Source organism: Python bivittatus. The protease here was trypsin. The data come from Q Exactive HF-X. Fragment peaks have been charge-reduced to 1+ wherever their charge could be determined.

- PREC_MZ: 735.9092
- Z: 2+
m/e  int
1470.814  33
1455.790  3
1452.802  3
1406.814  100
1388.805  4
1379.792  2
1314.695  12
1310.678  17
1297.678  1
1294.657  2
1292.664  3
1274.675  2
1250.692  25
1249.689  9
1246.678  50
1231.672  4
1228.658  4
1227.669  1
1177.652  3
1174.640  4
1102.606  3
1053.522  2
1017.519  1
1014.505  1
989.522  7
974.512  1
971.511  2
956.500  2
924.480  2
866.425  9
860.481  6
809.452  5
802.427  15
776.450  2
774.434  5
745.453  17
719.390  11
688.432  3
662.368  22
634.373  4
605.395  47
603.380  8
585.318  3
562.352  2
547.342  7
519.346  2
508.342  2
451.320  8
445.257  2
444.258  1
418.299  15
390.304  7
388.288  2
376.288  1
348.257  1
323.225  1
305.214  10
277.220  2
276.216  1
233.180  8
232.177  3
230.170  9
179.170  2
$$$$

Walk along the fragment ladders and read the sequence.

The precursor appears at m/z 735.9092 with charge 2+; its neutral mass is 1469.804 Da.

y series from the C-terminal end, starting value H2O + H+ (19.018):
y1 451.320: +432.302 = K(+304.21)
y2 508.342: +57.022 = G
y3 605.395: +97.053 = P
y5 809.452: +204.057 = a mass that would fit G + M(+15.99)
y6 924.480: +115.028 = D
y7 1053.522: +129.042 = E
Delta (MH+ - last y): 417.29 = L/I with the terminal +304.21

b series, N-terminal residue first, counted from a proton (1.007):
b1 418.299: +417.292 = L/I with the terminal +304.21
b2 547.342: +129.043 = E
b3 662.368: +115.026 = D
b4 719.390: +57.022 = G
b5 866.425: +147.035 = M(+15.99)
Gap from the last b ion to MH+ - H2O: 586.38 = unidentified residues

Peptide: [TMTpro]-LEDGM[Oxidation]PGK[TMTpro] | calculated mass: 1469.805 Da. The steps do not tell L from I, so the letters chosen there are not shown by the ladders.

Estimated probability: 0.99
Peak labels:
451.32  y1+
508.34  y2+
605.40  y3+
809.45  y5+
924.48  y6+
1053.52  y7+
418.30  b1+
547.34  b2+
662.37  b3+
719.39  b4+
866.43  b5+
688.43  y4-CH4SO+
745.45  y5-CH4SO+
860.48  y6-CH4SO+
989.52  y7-CH4SO+
802.43  b5-CH4SO+
956.50  b7-CH4SO+
390.30  a1+
519.35  a2+
634.37  a3+
1470.81  prec+
305.21  cleaved tag